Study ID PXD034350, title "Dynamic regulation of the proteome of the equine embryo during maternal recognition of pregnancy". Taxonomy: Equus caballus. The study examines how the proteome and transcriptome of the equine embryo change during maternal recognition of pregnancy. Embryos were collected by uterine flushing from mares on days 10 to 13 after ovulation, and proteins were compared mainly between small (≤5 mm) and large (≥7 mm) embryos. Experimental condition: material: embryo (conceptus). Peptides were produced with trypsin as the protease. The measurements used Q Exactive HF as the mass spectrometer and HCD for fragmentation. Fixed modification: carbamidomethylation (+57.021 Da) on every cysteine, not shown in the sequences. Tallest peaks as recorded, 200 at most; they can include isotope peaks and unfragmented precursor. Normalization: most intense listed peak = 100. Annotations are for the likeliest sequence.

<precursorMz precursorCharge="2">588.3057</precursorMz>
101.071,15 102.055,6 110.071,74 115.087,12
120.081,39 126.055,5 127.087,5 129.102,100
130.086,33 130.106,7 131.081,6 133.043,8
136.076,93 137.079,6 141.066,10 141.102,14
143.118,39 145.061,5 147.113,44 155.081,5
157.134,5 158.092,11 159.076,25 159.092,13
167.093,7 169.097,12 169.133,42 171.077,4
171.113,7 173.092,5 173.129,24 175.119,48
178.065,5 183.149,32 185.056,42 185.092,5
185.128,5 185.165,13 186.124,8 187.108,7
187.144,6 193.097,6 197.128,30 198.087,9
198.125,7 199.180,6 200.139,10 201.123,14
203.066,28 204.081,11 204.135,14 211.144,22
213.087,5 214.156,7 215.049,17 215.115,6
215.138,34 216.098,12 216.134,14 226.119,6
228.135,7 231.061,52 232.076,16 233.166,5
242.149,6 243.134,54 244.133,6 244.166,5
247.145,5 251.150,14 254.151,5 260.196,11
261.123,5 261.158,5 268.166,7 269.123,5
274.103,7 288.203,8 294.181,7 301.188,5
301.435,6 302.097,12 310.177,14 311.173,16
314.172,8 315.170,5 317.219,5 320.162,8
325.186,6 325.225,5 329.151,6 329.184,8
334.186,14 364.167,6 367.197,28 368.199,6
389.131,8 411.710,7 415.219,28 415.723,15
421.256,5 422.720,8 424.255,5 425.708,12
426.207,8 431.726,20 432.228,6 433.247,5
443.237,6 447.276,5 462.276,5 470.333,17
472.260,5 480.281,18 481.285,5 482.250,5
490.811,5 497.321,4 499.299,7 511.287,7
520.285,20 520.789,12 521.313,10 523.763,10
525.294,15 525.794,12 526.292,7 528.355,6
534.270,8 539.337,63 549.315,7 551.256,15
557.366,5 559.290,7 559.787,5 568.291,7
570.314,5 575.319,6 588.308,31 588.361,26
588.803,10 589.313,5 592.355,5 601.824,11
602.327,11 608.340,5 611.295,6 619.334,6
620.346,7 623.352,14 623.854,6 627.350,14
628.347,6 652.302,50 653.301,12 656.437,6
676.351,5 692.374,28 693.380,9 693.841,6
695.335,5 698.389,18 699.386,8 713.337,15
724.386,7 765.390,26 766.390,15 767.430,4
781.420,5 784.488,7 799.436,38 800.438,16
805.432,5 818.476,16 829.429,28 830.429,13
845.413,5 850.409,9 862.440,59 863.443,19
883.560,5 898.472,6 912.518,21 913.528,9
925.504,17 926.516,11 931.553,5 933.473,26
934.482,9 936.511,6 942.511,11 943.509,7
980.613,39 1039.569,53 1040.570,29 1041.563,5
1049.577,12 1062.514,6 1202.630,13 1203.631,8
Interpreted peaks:
- 102.055: E immonium
- 120.081: F immonium
- 158.092: y1-NH3
- 175.119: y1
- 215.138: a2
- 243.134: b2
- 314.172: b3
- 422.720: y7-H2O 2+
- 431.726: y7 2+
- 432.228: y7 2+ isotope
- 551.256: y4
- 588.308: precursor 2+
- 652.302: y5
- 653.301: y5 isotope
- 765.390: y6
- 766.390: y6 isotope
- 845.413: y7-NH3
- 862.440: y7
- 863.443: y7 isotope
- 933.473: y8
- 934.482: y8 isotope
- 1062.514: y9
Suggested sequence: LEAPLTFNDR
Estimated confidence: 0.99
Alternatives: n/a
Chemical formula: C52H82N14O17
Calculated mass: 1174.5982 Da
Share of listed intensity explained: 18%
Backbone bonds with an ion: 7 of 9
From protein: Transmembrane serine protease 2 (TMPRSS2, A0A9L0T1K7)
Residues: 349-358
Measured neutral mass: 1174.597 Da